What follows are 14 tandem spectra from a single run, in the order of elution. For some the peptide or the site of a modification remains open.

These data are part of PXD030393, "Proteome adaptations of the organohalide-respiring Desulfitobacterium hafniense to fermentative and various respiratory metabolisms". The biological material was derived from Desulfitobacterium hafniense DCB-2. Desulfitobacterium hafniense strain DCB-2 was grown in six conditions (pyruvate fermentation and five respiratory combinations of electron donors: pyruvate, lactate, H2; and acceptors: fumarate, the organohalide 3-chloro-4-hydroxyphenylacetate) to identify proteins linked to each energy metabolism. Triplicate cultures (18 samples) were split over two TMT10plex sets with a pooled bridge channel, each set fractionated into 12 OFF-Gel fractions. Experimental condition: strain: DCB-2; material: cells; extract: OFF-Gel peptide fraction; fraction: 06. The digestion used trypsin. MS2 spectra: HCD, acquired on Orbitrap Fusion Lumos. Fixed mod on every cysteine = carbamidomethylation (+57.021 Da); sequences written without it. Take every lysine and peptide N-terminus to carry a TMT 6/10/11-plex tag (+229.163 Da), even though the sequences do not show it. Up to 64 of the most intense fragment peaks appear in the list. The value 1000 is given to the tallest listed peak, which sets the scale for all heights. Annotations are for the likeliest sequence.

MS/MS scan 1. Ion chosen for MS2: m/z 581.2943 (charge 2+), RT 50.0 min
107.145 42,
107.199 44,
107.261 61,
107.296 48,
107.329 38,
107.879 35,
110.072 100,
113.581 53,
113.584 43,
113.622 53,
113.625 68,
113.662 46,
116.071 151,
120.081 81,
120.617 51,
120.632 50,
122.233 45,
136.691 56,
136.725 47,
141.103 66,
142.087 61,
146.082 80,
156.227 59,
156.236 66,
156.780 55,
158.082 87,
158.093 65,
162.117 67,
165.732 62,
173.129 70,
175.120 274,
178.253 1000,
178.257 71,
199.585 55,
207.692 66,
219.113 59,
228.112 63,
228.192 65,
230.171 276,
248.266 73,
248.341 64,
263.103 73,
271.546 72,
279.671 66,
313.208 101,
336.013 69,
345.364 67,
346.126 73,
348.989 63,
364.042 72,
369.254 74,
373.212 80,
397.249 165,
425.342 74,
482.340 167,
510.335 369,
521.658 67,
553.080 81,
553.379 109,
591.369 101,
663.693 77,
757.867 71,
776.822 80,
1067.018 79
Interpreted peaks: no assignments
Match: none found

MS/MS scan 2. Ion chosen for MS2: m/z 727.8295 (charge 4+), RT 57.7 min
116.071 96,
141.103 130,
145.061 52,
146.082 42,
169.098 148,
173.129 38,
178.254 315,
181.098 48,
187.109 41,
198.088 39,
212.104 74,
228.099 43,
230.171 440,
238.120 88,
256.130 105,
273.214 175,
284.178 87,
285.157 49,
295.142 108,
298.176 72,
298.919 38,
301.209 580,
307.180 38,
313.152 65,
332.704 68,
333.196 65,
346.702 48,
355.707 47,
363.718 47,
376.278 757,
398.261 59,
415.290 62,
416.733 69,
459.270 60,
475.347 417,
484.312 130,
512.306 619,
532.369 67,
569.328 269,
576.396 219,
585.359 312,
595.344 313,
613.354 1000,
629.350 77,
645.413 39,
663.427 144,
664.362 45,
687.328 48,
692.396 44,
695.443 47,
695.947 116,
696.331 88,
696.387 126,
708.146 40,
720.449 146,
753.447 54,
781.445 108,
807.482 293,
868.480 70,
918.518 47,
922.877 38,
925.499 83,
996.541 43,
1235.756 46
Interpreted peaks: no assignments
Match: no reliable match

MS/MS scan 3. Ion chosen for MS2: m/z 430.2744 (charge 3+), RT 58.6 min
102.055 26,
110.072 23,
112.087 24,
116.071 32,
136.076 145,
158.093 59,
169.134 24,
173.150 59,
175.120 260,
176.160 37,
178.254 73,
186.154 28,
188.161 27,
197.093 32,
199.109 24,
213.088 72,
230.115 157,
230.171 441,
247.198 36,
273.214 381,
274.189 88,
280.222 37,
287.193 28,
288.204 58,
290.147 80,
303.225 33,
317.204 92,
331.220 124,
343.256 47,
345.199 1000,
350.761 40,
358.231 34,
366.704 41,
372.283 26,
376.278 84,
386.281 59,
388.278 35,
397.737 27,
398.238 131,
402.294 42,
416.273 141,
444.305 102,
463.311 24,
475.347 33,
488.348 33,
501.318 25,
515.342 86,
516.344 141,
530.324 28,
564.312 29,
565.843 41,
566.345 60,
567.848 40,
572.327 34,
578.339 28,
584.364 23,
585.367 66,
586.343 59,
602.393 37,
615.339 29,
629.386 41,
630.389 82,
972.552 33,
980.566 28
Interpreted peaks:
175.120  y1+
290.147  y2+
350.761  b2++
386.281  b3++
158.093  y1-NH3+
102.055  immonium E
112.087  immonium R-NH3
230.171  tag ion
Match: KLAVEDR
Confidence in the match: about even, 40%

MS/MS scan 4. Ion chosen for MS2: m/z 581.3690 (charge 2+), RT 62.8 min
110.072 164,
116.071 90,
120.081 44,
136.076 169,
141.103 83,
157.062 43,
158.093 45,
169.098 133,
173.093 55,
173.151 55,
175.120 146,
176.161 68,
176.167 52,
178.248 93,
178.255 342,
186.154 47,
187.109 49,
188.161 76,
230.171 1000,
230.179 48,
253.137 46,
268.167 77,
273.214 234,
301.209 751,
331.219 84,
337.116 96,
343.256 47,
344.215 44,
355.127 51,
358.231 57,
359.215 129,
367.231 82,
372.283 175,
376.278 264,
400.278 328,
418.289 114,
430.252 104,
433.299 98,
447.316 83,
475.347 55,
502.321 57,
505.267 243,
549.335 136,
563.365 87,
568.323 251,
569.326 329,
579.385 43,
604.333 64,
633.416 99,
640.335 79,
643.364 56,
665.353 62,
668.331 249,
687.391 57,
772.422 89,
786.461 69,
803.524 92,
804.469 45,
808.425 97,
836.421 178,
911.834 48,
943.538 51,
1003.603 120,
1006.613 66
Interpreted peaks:
376.278  y1+
475.347  y2+
633.416  y4+
803.524  y6+
359.215  b1+
430.252  b2+
687.391  b5+
786.461  b6+
358.231  y5-NH3++
331.219  a1+
230.171  tag ion
Match: EAVSAVK
Confidence in the match: about even, 45%

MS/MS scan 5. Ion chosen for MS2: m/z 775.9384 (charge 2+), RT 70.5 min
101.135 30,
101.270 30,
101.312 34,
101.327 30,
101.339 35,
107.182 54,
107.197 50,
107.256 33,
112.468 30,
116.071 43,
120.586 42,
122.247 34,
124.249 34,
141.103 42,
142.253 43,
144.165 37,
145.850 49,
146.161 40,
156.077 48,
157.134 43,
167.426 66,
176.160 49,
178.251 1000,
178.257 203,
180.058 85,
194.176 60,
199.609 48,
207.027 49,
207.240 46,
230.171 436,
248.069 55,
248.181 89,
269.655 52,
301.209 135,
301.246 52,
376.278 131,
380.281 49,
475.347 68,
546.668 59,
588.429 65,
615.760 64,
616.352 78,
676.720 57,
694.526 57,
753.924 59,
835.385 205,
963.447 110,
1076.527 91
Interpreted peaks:
376.278  y1+
475.347  y2+
588.429  y3+
301.209  b1+
835.385  b6+
963.447  b7+
1076.527  b8+
230.171  tag ion
Match: ATSCADQLVK
Confidence in the match: more likely than not, 75%

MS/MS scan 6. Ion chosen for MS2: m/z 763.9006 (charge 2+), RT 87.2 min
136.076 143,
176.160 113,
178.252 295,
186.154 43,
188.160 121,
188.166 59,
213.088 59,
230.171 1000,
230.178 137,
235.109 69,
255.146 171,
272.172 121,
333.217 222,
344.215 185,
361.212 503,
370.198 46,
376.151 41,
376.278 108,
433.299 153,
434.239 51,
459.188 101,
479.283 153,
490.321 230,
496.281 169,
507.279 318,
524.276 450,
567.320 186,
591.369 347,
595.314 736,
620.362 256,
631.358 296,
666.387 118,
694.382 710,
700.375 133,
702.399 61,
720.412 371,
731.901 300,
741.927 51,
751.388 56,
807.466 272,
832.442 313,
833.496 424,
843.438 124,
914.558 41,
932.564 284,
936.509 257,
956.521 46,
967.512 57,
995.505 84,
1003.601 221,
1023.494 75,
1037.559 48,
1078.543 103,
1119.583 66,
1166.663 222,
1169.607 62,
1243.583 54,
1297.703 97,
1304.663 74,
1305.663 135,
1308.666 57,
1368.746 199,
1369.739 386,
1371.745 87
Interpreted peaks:
272.172  y2+
344.215  b1+
507.279  b2+
620.362  b3+
832.442  b5+
995.505  b6+
255.146  y2-NH3+
631.358  y5-CH4SO+
843.438  y7-CH4SO+
956.521  y8-CH4SO+
1119.583  y9-CH4SO+
1078.543  b7-CH4SO+
479.283  a2+
967.512  a6+
731.901  precursor-CH4SO++
136.076  immonium Y
230.171  tag ion
Match: NYLPDYM[+15.9949]IPR
Confidence in the match: more likely than not, 70%

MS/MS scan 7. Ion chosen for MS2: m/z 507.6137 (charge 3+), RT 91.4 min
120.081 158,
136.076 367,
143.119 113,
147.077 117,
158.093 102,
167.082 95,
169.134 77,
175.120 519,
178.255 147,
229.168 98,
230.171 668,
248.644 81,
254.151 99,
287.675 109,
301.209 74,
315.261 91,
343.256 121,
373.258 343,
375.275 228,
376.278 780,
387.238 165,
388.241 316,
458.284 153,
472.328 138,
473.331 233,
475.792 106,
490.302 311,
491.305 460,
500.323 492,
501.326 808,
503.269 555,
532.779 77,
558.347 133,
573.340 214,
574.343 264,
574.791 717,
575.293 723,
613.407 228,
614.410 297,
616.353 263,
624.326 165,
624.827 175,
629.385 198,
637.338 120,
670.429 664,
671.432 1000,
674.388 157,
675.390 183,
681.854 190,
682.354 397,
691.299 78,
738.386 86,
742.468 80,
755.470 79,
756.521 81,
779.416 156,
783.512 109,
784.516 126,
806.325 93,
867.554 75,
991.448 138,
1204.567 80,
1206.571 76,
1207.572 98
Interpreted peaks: no assignments
Match: no reliable match

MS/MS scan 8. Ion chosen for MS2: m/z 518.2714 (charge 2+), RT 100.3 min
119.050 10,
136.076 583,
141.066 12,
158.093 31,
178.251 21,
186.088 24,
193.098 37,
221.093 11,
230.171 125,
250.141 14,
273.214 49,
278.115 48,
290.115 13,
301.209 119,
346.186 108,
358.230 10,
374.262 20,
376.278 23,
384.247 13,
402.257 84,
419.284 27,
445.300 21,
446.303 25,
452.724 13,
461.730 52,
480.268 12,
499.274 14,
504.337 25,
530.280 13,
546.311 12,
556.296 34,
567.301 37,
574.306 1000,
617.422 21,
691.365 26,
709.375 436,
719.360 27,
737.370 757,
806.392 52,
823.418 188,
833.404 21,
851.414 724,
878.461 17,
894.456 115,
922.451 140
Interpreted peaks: no assignments
Match: none found

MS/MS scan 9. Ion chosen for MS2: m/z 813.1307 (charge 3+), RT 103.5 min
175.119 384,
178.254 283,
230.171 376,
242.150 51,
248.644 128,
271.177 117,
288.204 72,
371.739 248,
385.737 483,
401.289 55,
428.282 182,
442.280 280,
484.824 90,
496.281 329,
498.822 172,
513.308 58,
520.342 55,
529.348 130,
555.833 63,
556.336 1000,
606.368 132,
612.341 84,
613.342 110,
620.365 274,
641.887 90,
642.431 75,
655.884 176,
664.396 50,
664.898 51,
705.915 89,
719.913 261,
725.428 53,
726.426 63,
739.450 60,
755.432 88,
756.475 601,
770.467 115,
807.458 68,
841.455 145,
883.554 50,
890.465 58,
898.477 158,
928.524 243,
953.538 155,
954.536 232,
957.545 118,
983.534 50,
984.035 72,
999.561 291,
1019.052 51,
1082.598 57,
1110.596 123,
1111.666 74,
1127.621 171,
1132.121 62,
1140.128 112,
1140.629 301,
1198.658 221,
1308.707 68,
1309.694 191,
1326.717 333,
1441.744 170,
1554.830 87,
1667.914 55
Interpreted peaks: no assignments
Match: none found

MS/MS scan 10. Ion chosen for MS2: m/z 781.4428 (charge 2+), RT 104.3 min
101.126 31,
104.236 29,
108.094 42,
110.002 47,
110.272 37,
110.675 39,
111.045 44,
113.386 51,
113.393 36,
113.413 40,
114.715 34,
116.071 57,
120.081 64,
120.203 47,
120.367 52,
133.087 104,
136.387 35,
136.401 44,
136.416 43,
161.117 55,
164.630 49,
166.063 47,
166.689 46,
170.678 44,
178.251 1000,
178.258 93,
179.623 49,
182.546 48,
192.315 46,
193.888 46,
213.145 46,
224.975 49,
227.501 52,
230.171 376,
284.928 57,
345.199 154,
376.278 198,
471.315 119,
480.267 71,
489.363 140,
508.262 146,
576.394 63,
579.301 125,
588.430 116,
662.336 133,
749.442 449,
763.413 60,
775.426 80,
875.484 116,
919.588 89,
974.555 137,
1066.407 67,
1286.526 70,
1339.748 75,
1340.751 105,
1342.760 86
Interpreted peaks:
376.278  y1+
489.363  y2+
576.394  y3+
345.199  b1+
508.262  b2+
579.301  b3+
919.588  y6-CH4SO+
662.336  b4-CH4SO+
775.426  b5-CH4SO+
480.267  a2+
749.442  precursor-CH4SO++
120.081  immonium F
230.171  tag ion
Match: DYAM[+15.9949]LFSIK
Confidence in the match: more likely than not, 75%

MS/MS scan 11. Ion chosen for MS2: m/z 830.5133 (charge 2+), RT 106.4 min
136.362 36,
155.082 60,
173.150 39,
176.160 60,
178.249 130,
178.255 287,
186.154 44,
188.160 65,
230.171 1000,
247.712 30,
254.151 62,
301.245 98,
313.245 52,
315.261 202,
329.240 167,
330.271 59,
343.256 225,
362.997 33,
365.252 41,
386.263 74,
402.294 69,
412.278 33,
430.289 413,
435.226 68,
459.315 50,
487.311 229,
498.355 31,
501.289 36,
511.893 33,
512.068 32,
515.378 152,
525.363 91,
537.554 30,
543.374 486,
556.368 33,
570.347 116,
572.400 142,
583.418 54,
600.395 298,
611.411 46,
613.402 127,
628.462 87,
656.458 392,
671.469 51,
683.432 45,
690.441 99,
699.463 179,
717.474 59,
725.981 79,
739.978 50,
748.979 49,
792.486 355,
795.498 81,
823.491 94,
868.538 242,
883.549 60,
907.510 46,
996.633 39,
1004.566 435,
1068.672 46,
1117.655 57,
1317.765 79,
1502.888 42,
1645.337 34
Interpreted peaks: no assignments
Match: unknown

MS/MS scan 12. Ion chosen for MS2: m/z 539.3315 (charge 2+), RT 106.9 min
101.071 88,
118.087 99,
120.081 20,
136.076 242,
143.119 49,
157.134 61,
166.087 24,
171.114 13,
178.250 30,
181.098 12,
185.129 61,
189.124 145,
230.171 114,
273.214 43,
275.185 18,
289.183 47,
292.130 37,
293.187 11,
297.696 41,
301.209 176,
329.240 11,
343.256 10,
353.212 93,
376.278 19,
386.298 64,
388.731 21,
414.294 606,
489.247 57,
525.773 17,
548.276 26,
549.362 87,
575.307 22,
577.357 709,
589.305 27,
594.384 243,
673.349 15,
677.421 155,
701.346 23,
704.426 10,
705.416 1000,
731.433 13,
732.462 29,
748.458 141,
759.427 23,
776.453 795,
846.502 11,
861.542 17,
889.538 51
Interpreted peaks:
118.087  y1+
189.124  y2+
301.209  b1+
414.294  b2+
577.357  b3+
705.416  b4+
776.453  b5+
889.538  b6+
171.114  y2-H2O+
759.427  b5-NH3+
273.214  a1+
386.298  a2+
549.362  a3+
677.421  a4+
748.458  a5+
861.542  a6+
157.134  internal-AL-CO
185.129  internal-AL
292.130  internal-YQ
101.071  immonium Q
136.076  immonium Y
230.171  tag ion
Match: ALYQALAV
Confidence in the match: highly likely, 95%

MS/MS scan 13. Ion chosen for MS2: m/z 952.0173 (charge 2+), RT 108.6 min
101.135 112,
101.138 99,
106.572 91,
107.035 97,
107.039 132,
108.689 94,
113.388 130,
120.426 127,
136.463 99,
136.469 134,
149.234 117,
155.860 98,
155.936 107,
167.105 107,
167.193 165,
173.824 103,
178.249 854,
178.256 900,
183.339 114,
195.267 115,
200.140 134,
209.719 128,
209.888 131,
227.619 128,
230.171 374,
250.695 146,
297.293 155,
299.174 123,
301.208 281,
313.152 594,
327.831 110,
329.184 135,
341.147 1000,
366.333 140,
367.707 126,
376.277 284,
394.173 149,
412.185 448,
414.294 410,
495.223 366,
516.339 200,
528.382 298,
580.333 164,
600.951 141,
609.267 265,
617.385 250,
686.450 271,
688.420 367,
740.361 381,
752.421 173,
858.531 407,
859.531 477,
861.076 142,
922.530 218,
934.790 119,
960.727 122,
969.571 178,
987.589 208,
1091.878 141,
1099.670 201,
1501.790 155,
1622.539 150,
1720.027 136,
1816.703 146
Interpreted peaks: no assignments
Match: no reliable match

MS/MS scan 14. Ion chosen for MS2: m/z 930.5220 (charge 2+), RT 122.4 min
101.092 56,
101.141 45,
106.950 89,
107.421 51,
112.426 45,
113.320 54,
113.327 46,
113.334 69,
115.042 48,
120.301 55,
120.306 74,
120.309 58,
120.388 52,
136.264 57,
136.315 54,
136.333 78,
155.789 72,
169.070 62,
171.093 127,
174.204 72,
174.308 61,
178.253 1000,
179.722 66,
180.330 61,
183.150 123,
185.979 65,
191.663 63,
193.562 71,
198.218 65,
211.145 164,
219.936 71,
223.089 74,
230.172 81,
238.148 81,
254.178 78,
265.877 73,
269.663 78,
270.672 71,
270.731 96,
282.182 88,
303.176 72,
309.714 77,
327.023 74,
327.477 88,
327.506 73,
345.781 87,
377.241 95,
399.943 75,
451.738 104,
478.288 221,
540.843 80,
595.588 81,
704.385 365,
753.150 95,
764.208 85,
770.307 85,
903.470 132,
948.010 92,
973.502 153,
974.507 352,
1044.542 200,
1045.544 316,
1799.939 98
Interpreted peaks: no assignments
Match: none found